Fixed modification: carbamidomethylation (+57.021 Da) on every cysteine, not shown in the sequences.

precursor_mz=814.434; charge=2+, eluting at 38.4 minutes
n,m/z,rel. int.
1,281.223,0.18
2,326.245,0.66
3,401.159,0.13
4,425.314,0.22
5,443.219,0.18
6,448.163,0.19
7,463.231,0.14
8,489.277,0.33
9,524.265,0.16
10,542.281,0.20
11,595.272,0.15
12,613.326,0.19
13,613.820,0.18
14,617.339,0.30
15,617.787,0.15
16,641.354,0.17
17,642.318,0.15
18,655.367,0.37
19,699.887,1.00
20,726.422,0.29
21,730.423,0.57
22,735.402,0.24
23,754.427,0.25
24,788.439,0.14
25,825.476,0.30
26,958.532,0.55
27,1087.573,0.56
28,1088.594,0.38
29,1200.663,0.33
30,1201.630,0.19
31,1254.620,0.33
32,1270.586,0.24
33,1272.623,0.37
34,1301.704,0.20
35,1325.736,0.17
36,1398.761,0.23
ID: ASAPTLEDILQSINR (confidence 99%)
Calculated mass: 1626.8577 Da
Intensity explained: 41%
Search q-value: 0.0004
From protein: non-specific serine/threonine protein kinase (pkn9, Q1DEA2)
Protein positions: 518-532
Taxon: Myxococcus xanthus
Precursor neutral mass: 1626.853 Da
Fragment annotation: {"699.887": "y12 2+", "730.423": "y6", "1087.573": "y9", "958.532": "y8", "489.277": "y4", "1200.663": "y10", "617.339": "y5", "735.402": "y13 2+", "1398.761": "y12", "1301.704": "y11"}

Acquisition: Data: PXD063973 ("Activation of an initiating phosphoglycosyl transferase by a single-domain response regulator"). Derived from Myxococcus xanthus DK 1622. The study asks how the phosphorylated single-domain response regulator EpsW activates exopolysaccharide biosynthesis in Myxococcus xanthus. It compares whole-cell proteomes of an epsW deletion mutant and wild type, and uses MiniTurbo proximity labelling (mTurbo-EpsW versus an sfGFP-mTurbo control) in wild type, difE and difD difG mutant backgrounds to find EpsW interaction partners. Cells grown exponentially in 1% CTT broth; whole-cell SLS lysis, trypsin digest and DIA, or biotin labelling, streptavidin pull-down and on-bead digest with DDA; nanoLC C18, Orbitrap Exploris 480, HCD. The sample: strain: DK1622 background; material: cells. Proteins were proteolysed with trypsin. Fragmentation was carried out by HCD, with Orbitrap Exploris 480 as the instrument.